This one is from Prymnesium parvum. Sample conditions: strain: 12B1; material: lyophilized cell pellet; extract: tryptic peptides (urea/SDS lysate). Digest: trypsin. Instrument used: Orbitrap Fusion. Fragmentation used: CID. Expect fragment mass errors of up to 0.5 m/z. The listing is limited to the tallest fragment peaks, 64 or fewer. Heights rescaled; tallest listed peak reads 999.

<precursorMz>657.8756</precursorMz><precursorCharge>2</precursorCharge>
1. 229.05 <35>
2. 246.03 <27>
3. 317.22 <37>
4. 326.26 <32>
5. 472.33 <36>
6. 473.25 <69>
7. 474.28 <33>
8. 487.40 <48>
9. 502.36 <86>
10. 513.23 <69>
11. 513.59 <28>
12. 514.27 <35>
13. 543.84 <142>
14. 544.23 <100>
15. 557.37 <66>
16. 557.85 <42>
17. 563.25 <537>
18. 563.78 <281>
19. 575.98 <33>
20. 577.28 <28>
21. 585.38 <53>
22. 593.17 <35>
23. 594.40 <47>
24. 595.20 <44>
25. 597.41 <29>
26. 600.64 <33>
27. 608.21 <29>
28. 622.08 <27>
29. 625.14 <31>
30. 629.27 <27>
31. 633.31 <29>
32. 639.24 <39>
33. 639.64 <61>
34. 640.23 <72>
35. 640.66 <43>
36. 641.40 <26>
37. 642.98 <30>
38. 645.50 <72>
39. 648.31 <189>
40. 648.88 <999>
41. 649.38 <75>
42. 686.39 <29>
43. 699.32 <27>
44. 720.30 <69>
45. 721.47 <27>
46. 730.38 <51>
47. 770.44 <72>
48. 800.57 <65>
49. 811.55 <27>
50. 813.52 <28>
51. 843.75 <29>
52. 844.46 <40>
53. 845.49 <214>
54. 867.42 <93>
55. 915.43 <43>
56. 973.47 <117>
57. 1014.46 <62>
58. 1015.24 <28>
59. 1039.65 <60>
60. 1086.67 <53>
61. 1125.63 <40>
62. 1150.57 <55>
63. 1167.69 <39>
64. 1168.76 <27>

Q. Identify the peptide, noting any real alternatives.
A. {"EVIKDVELLEK": "confident, 99%"}

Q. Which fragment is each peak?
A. 502.36 = y4+ | 730.38 = y6+ | 845.49 = y7+ | 973.47 = y8+ | 1086.67 = y9+ | 543.84 = y9++ | 585.38 = b5+ | 813.52 = b7+ | 1039.65 = b9+ | 1167.69 = y10-H2O+ | 1150.57 = b10-H2O+ | 557.37 = a5+ | 648.88 = p-H2O++

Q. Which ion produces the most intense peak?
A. At m/z 648.88: p-H2O++, corresponding to the whole peptide after loss of water.

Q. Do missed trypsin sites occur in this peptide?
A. 1; cleavage was missed after K4.

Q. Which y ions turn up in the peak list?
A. y4, y6, y7, y8 and y9.

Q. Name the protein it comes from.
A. VDE lipocalin domain-containing protein (AB1Y20_002435, A0AB34J932), residues 321 to 331.